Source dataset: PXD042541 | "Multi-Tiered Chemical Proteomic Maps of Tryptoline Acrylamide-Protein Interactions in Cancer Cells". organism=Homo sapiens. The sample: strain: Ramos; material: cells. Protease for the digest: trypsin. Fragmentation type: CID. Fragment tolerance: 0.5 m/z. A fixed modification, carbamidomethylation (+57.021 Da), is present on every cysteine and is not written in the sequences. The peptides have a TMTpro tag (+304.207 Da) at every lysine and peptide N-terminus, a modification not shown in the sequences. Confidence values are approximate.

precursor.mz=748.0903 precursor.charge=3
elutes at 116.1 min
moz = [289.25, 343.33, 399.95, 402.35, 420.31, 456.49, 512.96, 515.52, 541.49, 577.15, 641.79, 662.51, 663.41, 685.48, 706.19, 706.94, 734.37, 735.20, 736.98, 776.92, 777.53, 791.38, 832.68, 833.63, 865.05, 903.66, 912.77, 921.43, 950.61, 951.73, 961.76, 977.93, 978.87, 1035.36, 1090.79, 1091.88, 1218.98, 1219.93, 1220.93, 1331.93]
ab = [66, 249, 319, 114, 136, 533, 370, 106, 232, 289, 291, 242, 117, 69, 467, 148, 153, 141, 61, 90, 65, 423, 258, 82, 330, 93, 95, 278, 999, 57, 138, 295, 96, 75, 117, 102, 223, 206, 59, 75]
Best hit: DQHLLLGAEEGIFILNR - high, 99%
Calculated mass: 2241.2442 Da
Error: +2.2 ppm
Bonds covered: 14 of 16
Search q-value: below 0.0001
Source protein: Mitogen-activated protein kinase kinase kinase kinase 1 (MAP4K1, Q92918)
Protein positions: 511-527
Interpreted peaks: 289.25 = y2; 343.33 = b3^2+; 399.95 = b4^2+; 402.35 = y3; 420.31 = b1; 456.49 = b5^2+; 512.96 = b6^2+; 515.52 = y4; 541.49 = b7^2+; 577.15 = b8^2+; 641.79 = b9^2+; 662.51 = y5; 663.41 = y5 isotope; 685.48 = b3; 706.19 = b10^2+; 734.37 = b11^2+; 791.38 = b12^2+; 832.68 = y7; 833.63 = y7 isotope; 921.43 = b14^2+; 961.76 = y8; 977.93 = b15^2+; 1090.79 = y9; 1091.88 = y9 isotope; 1218.98 = y11; 1219.93 = y11 isotope; 1331.93 = y12